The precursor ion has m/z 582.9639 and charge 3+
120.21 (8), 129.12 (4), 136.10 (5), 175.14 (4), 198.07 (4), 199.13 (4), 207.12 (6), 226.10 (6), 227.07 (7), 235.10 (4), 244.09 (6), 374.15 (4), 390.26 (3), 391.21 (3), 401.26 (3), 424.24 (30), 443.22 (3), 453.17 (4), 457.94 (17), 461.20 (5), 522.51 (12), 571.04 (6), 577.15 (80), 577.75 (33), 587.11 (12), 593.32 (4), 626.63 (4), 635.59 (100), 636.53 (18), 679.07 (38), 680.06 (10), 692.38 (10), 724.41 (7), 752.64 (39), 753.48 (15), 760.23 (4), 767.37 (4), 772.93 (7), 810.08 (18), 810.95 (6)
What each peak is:
| m/z | ion |
|---|---|
| 120.21 | immonium F |
| 175.14 | y1 |
| 226.10 | b2-H2O |
| 227.07 | b2-NH3 |
| 374.15 | b3-NH3 |
| 390.26 | y4 |
| 401.26 | y8^2 |
| 424.24 | y12^3 |
| 457.94 | y9^2 |
| 461.20 | b4-NH3 |
| 522.51 | y10^2 |
| 577.15 | p-H2O^3 |
| 587.11 | y11^2 or b10^2 |
| 635.59 | y12^2 |
| 679.07 | y13^2 |
| 752.64 | y14^2 |
| 810.08 | y15^2 |
What it could be:
  QDFSPEELRAALAGSR 0.99
Modified residues: none
Elemental formula: C74H119N23O26
Theoretical neutral mass: 1745.8697 Da
Precursor mass error: +0.1 ppm
Share of listed intensity explained: 69%
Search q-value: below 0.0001
Species: Mus musculus
Precursor neutral mass: 1745.870 Da
Order not fixed by the main ion series: P5-E6, R9-L12, A13-S15

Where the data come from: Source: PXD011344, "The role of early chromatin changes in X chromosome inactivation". The sample comes from Mus musculus. Experimental condition: strain: TX1072 female embryonic stem cell line or derived clone; material: embryonic stem cell nuclear extract; extract: anti-FLAG immunoprecipitation, on-bead digest. Digestion was done with trypsin. Fragmentation: HCD; instrument: Orbitrap Fusion. Fragment m/z values are accurate only to about 0.5.